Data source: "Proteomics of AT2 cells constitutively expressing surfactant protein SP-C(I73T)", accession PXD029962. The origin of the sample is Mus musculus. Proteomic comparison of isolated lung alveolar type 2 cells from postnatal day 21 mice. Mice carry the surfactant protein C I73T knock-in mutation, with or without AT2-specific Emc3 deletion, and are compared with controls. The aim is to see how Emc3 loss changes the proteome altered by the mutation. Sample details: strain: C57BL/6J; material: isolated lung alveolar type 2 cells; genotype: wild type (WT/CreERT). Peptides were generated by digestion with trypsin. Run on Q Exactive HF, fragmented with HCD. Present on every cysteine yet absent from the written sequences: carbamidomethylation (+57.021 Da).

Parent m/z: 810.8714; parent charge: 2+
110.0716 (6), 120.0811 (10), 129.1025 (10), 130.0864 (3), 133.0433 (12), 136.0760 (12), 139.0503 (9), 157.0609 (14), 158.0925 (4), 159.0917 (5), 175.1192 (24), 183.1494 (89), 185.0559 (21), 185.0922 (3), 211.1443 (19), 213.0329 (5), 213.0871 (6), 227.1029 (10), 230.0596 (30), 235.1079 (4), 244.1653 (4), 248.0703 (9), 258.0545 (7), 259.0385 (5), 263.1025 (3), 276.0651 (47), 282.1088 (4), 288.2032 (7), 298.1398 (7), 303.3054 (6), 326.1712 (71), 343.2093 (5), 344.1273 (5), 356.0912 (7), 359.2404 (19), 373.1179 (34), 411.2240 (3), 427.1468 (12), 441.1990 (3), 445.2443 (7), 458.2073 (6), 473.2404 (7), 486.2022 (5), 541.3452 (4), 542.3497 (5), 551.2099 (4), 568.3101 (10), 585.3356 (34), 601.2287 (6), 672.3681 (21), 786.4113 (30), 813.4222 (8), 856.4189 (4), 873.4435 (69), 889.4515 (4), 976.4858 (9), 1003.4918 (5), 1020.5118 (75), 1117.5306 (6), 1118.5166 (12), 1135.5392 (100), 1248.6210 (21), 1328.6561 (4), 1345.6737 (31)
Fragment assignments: 175.1192 -> y1 +R | 288.2032 -> y2 +L | 359.2404 -> y3 +A | 585.3356 -> y5 +PE | 672.3681 -> y6 +S | 786.4113 -> y7 +N | 873.4435 -> y8 +S | 1020.5118 -> y9 +F | 1135.5392 -> y10 +D | 1248.6210 -> y11 +I | 1345.6737 -> y12 +P | 276.0651 -> b2 +CD | 373.1179 -> b3 +P | 486.2022 -> b4 +I | 601.2287 -> b5 +D | 158.0925 -> y1-NH3 | 568.3101 -> y5-NH3 | 856.4189 -> y8-NH3 | 1003.4918 -> y9-NH3 | 1117.5306 -> y10-H2O | 1118.5166 -> y10-NH3 | 1328.6561 -> y12-NH3 | 258.0545 -> b2-H2O | 133.0433 -> a1 | 248.0703 -> a2 | 458.2073 -> a4 | 183.1494 -> int PI-CO | 185.0922 -> int SP | 211.1443 -> int PI | 213.0871 -> int DP | 227.1029 -> int PE | 235.1079 -> int FS | 263.1025 -> int DF | 298.1398 -> int PEA | 326.1712 -> int DPI | 411.2240 -> int PEAL | 441.1990 -> int DPID | 473.2404 -> int PIDF | 120.0811 -> imm F
First choice: CDPIDFSNSPEALR
Probability correct: 0.99
Other contenders: none close
Modifications: only the fixed ones
Formula: C68H105N19O25S
Precursor mass error: +2.0 ppm
Intensity explained: 81%
Cleavages seen: 11 of 13
Protein match: Very long chain fatty acid elongase 1 (Elovl1, Q9JLJ5)
Taxon: Mus musculus
Measured neutral mass: 1619.728 Da
Order taken from the database: C1-D2, P10-E11